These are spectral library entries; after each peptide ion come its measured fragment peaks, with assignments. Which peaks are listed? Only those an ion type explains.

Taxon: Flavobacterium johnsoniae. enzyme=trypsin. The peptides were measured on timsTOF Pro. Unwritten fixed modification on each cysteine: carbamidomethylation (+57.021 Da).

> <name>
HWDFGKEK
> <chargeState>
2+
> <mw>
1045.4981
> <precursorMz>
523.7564
(258.145,203) "y2-H2O+"
(276.153,118) "y2+"
(296.148,507) "a2+"
(324.143,228) "b2+"
(439.175,225) "b3+"
(461.266,122) "y4+"
(514.747,119) "precursor-H2O++"
(586.236,169) "b4+"
(608.338,371) "y5+"
(615.264,204) "a5+"
(643.258,271) "b5+"
(706.335,101) "y6-NH3+"
(723.370,927) "y6+"
(771.370,399) "b6+"
(882.400,299) "b7-H2O+"
(891.438,204) "y7-H2O+"
(909.450,999) "y7+"
Reliability: 99%

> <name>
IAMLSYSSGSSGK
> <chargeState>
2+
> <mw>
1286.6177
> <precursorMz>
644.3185
(245.132,18) "int ML"
(291.166,28) "y3+"
(316.170,59) "b3+"
(401.261,57) "a4+"
(429.256,57) "b4+"
(516.282,36) "b5+"
(522.252,126) "y6+"
(609.284,299) "y7+"
(754.341,24) "y8-H2O+"
(772.347,451) "y8+"
(841.369,32) "y9-H2O+"
(859.379,999) "y9+"
(955.445,19) "y10-NH3+"
(972.461,536) "y10+"
(1085.503,72) "y11-H2O+"
(1103.504,174) "y11+"
(1104.503,219) "y11+ isotope"
(1174.541,119) "y12+"
Reliability: 99%

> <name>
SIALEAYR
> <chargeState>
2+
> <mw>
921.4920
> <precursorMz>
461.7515
(321.153,13) "y2-NH3+"
(409.222,71) "y3+"
(520.261,65) "y4-H2O+"
(538.261,202) "y4+"
(651.349,248) "y5+"
(704.366,14) "y6-H2O+"
(722.384,999) "y6+"
Reliability: 99%

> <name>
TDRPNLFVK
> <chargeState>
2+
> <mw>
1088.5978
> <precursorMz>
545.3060
(246.179,49) "y2+"
(373.183,19) "b3+"
(422.717,23) "b7++"
(437.273,30) "y7++"
(481.290,15) "int RPNL"
(494.782,13) "y8++"
(556.282,18) "a5+"
(584.278,128) "b5+"
(669.365,89) "a6+"
(697.365,309) "b6+"
(717.424,55) "y6+"
(816.432,253) "a7+"
(844.434,352) "b7+"
(915.507,236) "a8+"
(926.482,12) "b8-NH3+"
(943.497,140) "b8+"
(1089.606,999) "precursor+"
Reliability: 99%